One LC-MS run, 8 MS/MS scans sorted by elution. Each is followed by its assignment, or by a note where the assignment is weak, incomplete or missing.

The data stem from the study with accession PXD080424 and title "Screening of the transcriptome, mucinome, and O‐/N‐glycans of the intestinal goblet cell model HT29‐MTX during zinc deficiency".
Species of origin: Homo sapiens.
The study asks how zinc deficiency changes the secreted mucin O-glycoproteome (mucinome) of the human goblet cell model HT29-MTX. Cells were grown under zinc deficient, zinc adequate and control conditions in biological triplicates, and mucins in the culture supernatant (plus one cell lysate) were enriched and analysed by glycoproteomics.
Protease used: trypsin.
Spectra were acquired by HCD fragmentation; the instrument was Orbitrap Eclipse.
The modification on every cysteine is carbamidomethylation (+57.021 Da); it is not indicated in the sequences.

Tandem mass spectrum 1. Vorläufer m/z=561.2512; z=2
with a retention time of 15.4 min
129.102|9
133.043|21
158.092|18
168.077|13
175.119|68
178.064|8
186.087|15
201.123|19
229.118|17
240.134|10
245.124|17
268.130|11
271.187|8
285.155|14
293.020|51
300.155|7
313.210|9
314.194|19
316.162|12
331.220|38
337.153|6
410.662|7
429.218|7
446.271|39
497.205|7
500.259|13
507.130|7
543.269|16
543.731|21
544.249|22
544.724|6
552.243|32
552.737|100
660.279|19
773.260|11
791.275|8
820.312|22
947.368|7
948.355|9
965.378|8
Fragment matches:
m/z 133.043: imm. C(cam)
m/z 158.092: a2
m/z 168.077: b2-H2O
m/z 175.119: y1
m/z 186.087: b2
m/z 268.130: b3-NH3
m/z 285.155: b3
m/z 313.210: y2-H2O
m/z 314.194: y2-NH3
m/z 331.220: y2
m/z 410.662: y6-NH3 2+
m/z 429.218: y3-NH3
m/z 500.259: y4-NH3
m/z 507.130: int. CCAD
m/z 552.243: prec-H2O 2+
m/z 552.737: prec-NH3 2+
m/z 660.279: y5-NH3
m/z 791.275: b7
m/z 820.312: y6-NH3
Likeliest peptide: QGVCCADRR
Est. probability: 0.99
Mods: only the fixed ones; Monoisotopic mass: 1120.4866 Da; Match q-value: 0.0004; Source protein: Progranulin (GRN, P28799); Protein's organism: Homo sapiens; Order not fixed by the main ion series: Q1-G2, C4-D7

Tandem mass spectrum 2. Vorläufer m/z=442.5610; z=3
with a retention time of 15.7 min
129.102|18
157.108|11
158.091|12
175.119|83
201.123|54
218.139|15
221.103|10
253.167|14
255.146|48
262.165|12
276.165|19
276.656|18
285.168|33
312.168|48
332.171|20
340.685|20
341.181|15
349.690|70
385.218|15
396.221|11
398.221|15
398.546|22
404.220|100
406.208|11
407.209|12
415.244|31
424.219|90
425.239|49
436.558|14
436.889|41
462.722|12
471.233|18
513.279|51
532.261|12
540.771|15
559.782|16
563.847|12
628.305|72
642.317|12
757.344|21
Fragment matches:
m/z 157.108: y1-H2O
m/z 158.091: y1-NH3
m/z 175.119: y1
m/z 201.123: a2
m/z 276.165: y4-H2O 2+
m/z 276.656: y4-NH3 2+
m/z 285.168: y4 2+
m/z 340.685: y5-H2O 2+
m/z 341.181: y5-NH3 2+
m/z 349.690: y5 2+
m/z 385.218: b3
m/z 404.220: y9 3+
m/z 415.244: y3-NH3
m/z 436.558: prec-H2O 3+
m/z 436.889: prec-NH3 3+
m/z 462.722: y7-NH3 2+
m/z 471.233: y7 2+
m/z 513.279: b4
m/z 540.771: y8-NH3 2+
m/z 628.305: b5
m/z 757.344: b6
Likeliest peptide: DLRQDEHTRR
Est. probability: 0.99
Mods: none; Monoisotopic mass: 1324.6596 Da; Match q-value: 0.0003; Source protein: Rho-related GTP-binding protein RhoC (RHOC, P08134); Protein's organism: Homo sapiens; Order not fixed by the main ion series: L2-R3, H7-R9

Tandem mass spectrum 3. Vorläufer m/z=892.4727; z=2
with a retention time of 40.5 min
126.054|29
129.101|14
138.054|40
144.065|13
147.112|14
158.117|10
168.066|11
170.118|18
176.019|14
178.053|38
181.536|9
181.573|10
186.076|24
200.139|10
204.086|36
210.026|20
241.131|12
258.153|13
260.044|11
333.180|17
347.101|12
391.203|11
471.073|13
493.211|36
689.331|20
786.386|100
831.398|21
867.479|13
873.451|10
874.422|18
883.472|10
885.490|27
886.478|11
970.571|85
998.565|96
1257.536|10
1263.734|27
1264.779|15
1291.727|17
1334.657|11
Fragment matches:
m/z 129.101: y1-H2O
m/z 147.112: y1
m/z 241.131: b2-NH3
m/z 258.153: b2
m/z 333.180: y3
m/z 347.101: int. CGE
m/z 493.211: y4
m/z 689.331: y6
m/z 786.386: y7
m/z 867.479: b9-H2O
m/z 883.472: prec-H2O 2+
m/z 885.490: b9
m/z 970.571: a10
m/z 998.565: b10
m/z 1291.727: b13
Likeliest peptide: TRLPTASASLPPVCGEK
Est. probability: 0.90
Mods: only the fixed ones; Monoisotopic mass: 1782.9298 Da; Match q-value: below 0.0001; Source protein: Mucin-5AC (MUC5AC, P98088); Protein's organism: Homo sapiens; Order not fixed by the main ion series: T1-R2, L3-S9, P12-V13, G15-E16

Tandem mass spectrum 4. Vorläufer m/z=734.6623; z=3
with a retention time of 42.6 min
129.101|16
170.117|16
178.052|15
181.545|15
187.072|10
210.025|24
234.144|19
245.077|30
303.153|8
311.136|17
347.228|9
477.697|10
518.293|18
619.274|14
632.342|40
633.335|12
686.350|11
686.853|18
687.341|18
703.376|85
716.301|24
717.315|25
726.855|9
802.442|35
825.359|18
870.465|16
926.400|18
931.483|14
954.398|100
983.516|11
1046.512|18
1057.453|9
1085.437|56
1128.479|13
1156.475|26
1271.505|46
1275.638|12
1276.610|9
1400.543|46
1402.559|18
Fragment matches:
m/z 129.101: y1-H2O
m/z 187.072: int. AD
m/z 234.144: y2
m/z 245.077: int. DE
m/z 311.136: b3
m/z 347.228: y3
m/z 477.697: b8 2+
m/z 518.293: y5
m/z 632.342: y6
m/z 686.350: y7-NH3
m/z 703.376: y7
m/z 802.442: y8
m/z 825.359: b7
m/z 926.400: a8
m/z 931.483: y9
m/z 954.398: b8
m/z 1046.512: y10
m/z 1085.437: b9
m/z 1128.479: a10
m/z 1156.475: b10
m/z 1271.505: b11
m/z 1400.543: b12
Likeliest peptide: (pyro)-QAQQDRDEMADEVANGNLSK
Est. probability: 0.99
Mods: cyclisation to pyroglutamate on the N-terminus; Monoisotopic mass: 2200.9655 Da; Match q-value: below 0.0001; Source protein: Myosin-14 (MYH14, Q7Z406); Protein's organism: Homo sapiens; Order not fixed by the main ion series: Q1-Q3, Q4-D7, G16-N17, S19-K20

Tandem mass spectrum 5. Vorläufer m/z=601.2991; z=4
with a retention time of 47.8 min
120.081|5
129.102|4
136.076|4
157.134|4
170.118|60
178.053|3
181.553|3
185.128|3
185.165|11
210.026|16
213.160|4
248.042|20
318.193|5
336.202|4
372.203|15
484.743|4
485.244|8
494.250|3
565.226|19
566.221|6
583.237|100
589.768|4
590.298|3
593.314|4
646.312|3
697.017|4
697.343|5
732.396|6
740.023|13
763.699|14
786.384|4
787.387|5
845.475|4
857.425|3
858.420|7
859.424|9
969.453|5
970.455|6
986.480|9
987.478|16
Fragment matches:
m/z 157.134: a2
m/z 185.128: b2
m/z 589.768: y10 2+
m/z 646.312: y11 2+
m/z 697.017: y18 3+
m/z 740.023: y19 3+
m/z 763.699: y20 3+
Likeliest peptide: LAEQLRAEAELCAEAEETRGR
Est. probability: 0.90
Mods: only the fixed ones; Monoisotopic mass: 2401.1656 Da; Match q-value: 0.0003; Source protein: Myosin-14 (MYH14, Q7Z406); Protein's organism: Homo sapiens; Order not fixed by the main ion series: Q4-E10, C12-R21

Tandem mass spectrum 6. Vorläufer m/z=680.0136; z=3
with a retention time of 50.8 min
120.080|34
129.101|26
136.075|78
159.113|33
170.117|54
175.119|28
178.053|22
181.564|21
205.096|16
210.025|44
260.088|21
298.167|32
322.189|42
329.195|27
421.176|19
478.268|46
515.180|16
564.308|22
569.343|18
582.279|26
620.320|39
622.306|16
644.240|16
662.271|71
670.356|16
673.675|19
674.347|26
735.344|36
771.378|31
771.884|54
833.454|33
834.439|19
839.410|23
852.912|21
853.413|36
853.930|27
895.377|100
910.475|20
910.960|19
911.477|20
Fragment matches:
m/z 120.080: imm. F
m/z 129.101: y1-H2O
m/z 136.075: imm. Y
m/z 478.268: y4
m/z 674.347: prec-NH3 3+
m/z 771.884: b15-H2O 2+
m/z 833.454: y8
Likeliest peptide: KLSLGQYDNDAGGQLPFSK
Est. probability: 0.60
Also possible: something unlisted 0.40
Further peaks fit a co-eluting peptide: LAHMEPVVAAHVGDNYLCDYQGPR, charge 4, m/z 678.82; its peaks: y1 175.119, b3 322.189, y3 329.195, y5 620.320, y6 735.344, y7 895.377

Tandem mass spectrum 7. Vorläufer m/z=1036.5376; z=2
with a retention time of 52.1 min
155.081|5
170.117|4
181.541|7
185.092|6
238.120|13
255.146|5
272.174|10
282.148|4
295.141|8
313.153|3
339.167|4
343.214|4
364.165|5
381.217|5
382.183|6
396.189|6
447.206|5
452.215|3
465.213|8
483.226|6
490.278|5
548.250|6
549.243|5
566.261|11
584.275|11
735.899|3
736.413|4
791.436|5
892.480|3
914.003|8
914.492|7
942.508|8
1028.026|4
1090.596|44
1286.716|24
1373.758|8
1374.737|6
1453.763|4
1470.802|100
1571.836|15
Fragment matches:
m/z 155.081: int. GP
m/z 185.092: int. PS
m/z 255.146: y2-NH3
m/z 272.174: y2
m/z 282.148: int. PSP
m/z 313.153: int. GPGT
m/z 343.214: y3
m/z 381.217: int. PSPV
m/z 483.226: b6-H2O
m/z 490.278: y4
m/z 584.275: b7-H2O
m/z 735.899: y14 2+
m/z 791.436: y7
m/z 892.480: y8
m/z 914.003: y18 2+
m/z 942.508: y19 2+
m/z 1028.026: prec-NH3 2+
m/z 1090.596: y10
m/z 1286.716: y12
m/z 1373.758: y13
m/z 1453.763: y14-NH3
m/z 1470.802: y14
m/z 1571.836: y15
Likeliest peptide: TSGPGTTPSPVPTTSTIFAPR
Est. probability: 0.99
Mods: none; Monoisotopic mass: 2071.0586 Da; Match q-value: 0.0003; Source protein: Mucin-5AC (MUC5AC, P98088); Protein's organism: Homo sapiens; Order not fixed by the main ion series: T1-S2, P4-T6, P10-V11, P12-T13, S15-I17, P20-R21

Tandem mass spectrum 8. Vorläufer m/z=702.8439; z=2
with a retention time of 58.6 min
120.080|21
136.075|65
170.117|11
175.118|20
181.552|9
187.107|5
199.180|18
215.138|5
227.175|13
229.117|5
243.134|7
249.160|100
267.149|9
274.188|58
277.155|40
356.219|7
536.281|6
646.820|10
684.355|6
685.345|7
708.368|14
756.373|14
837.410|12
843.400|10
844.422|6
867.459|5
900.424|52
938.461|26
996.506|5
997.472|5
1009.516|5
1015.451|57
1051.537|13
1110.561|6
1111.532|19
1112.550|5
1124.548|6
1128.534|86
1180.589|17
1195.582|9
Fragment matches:
m/z 120.080: imm. F
m/z 136.075: imm. Y
m/z 175.118: y1
m/z 199.180: int. IL-CO
m/z 227.175: int. IL
m/z 229.117: int. LD
m/z 249.160: a2
m/z 274.188: y2
m/z 277.155: b2
m/z 536.281: y4
m/z 756.373: y6
m/z 843.400: y7
m/z 900.424: y8
m/z 1015.451: y9
m/z 1128.534: y10
Likeliest peptide: YILDGSGYFDVR
Est. probability: 0.99
Mods: none; Monoisotopic mass: 1403.6721 Da; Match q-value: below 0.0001; Source protein: Acireductone dioxygenase (ADI1, Q9BV57); Protein's organism: Homo sapiens; Order not fixed by the main ion series: Y1-I2, G7-Y8, F9-D10